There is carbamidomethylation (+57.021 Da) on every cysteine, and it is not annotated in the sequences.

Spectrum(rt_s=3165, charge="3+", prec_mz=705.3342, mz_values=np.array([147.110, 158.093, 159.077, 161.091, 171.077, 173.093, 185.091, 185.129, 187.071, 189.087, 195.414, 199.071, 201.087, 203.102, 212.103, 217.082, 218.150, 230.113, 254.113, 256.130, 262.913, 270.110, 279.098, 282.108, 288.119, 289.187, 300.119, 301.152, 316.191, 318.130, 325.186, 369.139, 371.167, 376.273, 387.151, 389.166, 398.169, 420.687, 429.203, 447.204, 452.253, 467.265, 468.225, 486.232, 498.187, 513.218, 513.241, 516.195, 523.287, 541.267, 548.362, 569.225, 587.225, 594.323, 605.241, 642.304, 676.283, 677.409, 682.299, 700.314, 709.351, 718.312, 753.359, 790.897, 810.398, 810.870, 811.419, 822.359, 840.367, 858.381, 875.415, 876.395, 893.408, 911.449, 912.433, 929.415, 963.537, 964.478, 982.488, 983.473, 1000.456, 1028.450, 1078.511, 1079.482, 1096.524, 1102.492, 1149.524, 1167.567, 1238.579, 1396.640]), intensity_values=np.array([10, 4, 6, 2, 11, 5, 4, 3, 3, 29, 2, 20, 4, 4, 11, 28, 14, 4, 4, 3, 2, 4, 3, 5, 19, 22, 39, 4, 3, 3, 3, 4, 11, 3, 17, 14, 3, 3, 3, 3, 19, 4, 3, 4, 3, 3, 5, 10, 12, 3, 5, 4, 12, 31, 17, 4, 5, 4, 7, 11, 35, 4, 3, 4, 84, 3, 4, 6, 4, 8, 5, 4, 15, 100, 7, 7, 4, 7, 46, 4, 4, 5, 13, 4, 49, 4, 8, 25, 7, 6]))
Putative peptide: DTTSEALGTAANATTN[Deamidated]AAYAAK
Estimated probability: 0.99
Molecular formula: C87H140N24O37
Theoretical neutral mass: 2112.9811 Da
Precursor error: -0.2 ppm
Share of listed intensity explained: 77%
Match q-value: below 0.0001
Observed mass: 2112.981 Da
Peak assignments: 911.449 [y9+], 810.398 [y8+], 1096.524 [y11+], 982.488 [y10+], 300.119 [b3-H2O+], 709.351 [y7+], 594.323 [y6+], 189.087 [a2+], 217.082 [b2+], 1167.567 [y12+], 289.187 [y3+], 199.071 [b2-H2O+], 452.253 [y4+], 288.119 [internal SEA], 387.151 [b4-H2O+], 605.241 [b6+], 218.150 [y2+], 389.166 [internal TSEA], 1078.511 [y11-H2O+], 587.225 [b6-H2O+], 523.287 [y5+], 700.314 [b7-H2O+], 212.103 [internal GTA-H2O], 516.195 [b5-H2O+], 858.381 [b9-H2O+], 964.478 [y10-H2O+], 929.415 [b10-H2O+], 159.077 [internal GT], 173.093 [internal TA], 201.087 [internal EA], 1000.456 [b11-H2O+], 203.102 [internal TT], 876.395 [b9+], 270.110 [internal SEA-H2O], 230.113 [internal GTA], 301.152 [internal GTAA], 790.897 [y17++], 185.091 [internal TT-H2O], 318.130 [b3+], 185.129 [internal AL], 187.071 [internal N[Deamidated]A]

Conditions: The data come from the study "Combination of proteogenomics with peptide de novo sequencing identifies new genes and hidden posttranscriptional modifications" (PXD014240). The sample was taken from Sordaria macrospora. Digestion: trypsin.